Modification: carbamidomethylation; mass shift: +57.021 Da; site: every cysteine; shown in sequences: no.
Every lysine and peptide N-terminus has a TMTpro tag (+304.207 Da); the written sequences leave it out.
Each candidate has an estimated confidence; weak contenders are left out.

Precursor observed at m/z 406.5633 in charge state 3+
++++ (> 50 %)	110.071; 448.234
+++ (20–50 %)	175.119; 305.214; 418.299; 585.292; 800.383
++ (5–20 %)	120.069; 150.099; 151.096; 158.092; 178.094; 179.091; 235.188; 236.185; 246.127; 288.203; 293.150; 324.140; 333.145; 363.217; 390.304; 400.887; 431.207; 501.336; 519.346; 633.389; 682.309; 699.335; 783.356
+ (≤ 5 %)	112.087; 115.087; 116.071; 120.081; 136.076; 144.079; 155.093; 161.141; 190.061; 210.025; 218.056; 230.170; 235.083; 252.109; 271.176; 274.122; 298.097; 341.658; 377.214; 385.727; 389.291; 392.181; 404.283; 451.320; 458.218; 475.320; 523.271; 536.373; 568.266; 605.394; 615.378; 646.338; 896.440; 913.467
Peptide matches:
- LTNHCLR 99%
Mods: only the fixed ones
Calculated monoisotopic mass: 1216.6671 Da
Error: +0.8 ppm
Source protein: FERM domain containing 5 (Frmd5, A0A1D5RLQ6)
Measured neutral mass: 1216.668 Da
Residues the ladder does not order: none
Peak identities: 175.12 is y1; 288.20 is y2; 448.23 is y3; 585.29 is y4; 293.15 is y4^2+; 699.34 is y5; 800.38 is y6; 418.30 is b1; 519.35 is b2; 633.39 is b3; 385.73 is b4^2+; 158.09 is y1-NH3; 271.18 is y2-NH3; 431.21 is y3-NH3; 568.27 is y4-NH3; 682.31 is y5-NH3; 341.66 is y5-NH3^2+; 783.36 is y6-NH3; 392.18 is y6-NH3^2+; 501.34 is b2-H2O; 615.38 is b3-H2O; 377.21 is b4-NH3^2+; 390.30 is a1; 605.39 is a3; 400.89 is precursor-NH3^3+; 246.13 is CL-CO internal; 252.11 is NH internal; 274.12 is CL internal; 298.10 is HC internal; 110.07 is immonium H; 112.09 is immonium R-NH3; 305.21 is tag ion

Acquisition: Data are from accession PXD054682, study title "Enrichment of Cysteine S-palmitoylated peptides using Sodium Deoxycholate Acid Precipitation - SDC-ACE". The study's record names Acyrthosiphon pisum and Mus musculus. The sample: material: tissue membrane protein fraction (pooled TMT mix of six tissues); tmt channels: kidney, heart, brain, liver, brown adipose tissue, white adipose tissue (2 replicates each), tissue mixture; extract: SDC-ACE enriched de-palmitoylated peptides; method: TMTpro labelling, high pH RP fractionation, Orbitrap Exploris 480, HCD; fraction: high pH fraction 04. Cleavage enzyme: trypsin. Fragmentation technique: HCD.